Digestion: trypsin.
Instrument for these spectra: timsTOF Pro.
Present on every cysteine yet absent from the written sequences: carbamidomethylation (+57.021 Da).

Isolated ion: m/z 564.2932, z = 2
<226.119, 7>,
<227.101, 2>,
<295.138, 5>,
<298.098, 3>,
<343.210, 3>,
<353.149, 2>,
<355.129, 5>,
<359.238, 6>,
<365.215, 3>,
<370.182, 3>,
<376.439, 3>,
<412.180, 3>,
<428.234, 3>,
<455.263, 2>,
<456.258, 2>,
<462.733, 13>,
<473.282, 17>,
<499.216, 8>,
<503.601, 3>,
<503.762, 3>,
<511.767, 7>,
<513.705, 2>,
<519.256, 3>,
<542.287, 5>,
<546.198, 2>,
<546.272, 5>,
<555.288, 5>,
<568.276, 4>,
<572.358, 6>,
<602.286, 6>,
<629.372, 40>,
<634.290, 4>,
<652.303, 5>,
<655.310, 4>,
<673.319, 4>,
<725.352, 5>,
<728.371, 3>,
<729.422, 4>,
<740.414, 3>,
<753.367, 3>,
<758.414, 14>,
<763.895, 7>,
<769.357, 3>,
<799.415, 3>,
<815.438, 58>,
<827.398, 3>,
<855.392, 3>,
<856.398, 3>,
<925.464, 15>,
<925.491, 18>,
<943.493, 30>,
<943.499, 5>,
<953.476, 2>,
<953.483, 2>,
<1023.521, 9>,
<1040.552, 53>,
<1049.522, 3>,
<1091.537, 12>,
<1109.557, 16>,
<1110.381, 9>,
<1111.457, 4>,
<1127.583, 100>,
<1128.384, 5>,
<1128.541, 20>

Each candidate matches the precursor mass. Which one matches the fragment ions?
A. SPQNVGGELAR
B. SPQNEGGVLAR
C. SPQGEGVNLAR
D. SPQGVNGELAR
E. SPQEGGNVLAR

Option C, SPQGEGVNLAR. Matched b and y fragment ions: 6 for A, 7 for B, 12 for C, 7 for D and 9 for E.

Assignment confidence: 0.99
Ion assignments:
  1127.583 precursor
  815.438 y8
  1040.552 y10
  629.372 y6
  943.493 y9
  925.491 y9-H2O
  473.282 y4
  758.414 y7
  1023.521 y10-NH3
  499.216 b5
  226.119 int PQ
  511.767 y10-H2O^2+
  359.238 y3
  572.358 y5
  295.138 b3-H2O
  555.288 precursor-H2O^2+
  568.276 int PQGEGV
  655.310 b7
  412.180 int PQGE
  740.414 y7-H2O
  769.357 b8
  353.149 b4-NH3
  953.476 b10
  456.258 y4-NH3